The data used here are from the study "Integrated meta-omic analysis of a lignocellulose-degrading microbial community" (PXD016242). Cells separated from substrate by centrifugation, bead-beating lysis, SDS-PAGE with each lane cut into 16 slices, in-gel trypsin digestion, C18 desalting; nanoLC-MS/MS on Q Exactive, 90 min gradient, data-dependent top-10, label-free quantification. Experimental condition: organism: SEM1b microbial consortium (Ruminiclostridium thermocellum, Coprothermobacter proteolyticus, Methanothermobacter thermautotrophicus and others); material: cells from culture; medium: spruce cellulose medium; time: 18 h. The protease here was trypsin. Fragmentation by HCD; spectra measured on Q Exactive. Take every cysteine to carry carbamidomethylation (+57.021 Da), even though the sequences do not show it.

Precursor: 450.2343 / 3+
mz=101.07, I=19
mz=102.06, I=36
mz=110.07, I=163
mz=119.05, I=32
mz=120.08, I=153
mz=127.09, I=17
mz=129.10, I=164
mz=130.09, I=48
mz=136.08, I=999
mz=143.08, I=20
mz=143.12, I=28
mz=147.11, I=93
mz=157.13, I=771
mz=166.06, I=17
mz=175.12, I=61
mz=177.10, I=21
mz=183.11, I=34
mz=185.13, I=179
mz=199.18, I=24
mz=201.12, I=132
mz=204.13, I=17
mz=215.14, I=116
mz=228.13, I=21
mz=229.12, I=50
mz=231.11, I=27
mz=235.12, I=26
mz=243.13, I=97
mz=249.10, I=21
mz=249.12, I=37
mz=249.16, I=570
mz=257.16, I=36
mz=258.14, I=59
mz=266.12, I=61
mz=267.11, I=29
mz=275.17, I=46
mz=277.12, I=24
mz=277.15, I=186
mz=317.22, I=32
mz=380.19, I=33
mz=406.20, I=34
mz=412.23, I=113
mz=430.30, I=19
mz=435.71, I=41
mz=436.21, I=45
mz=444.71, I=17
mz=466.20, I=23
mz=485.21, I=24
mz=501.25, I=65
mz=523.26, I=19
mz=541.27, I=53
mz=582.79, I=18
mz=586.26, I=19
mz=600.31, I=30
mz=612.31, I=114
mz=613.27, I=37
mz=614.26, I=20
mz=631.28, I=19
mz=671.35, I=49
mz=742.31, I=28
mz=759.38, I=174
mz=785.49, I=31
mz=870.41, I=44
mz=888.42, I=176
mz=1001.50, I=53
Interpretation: ALYLEFAEHQK (99%)
Molecular formula: C63H93N15O18 | Calculated mass: 1347.6823 Da | Matched intensity: 85% | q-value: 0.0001 | From protein: Neutral ceramidase (COPRO5265_1503, B5Y681) | Position in protein: 39-49 | Species: Coprothermobacter proteolyticus
Ion assignments: imm Q = 101.07, imm E = 102.06, imm H = 110.07, imm F = 120.08, y1-H2O = 129.10, y1-NH3 = 130.09, imm Y = 136.08, y1 = 147.11, a2 = 157.13, b2 = 185.13, internal LE-CO = 215.14, internal LE = 243.13, internal EH-H2O = 249.10, internal EF-CO = 249.12, internal LY-CO = 249.16, y2-H2O = 257.16, y2-NH3 = 258.14, internal HQ = 266.12, internal EH = 267.11, y2 = 275.17, internal EF = 277.12, internal LY = 277.15, y6++ = 380.19, internal YLE = 406.20, y3 = 412.23, y7-H2O++ = 435.71, y7++ = 444.71, internal AEHQ = 466.20, internal FAEH = 485.21, y8++ = 501.25, y4-H2O = 523.26, y4 = 541.27, y9++ = 582.79, y5 = 612.31, y6 = 759.38, y7-H2O = 870.41, y7 = 888.42, y8 = 1001.50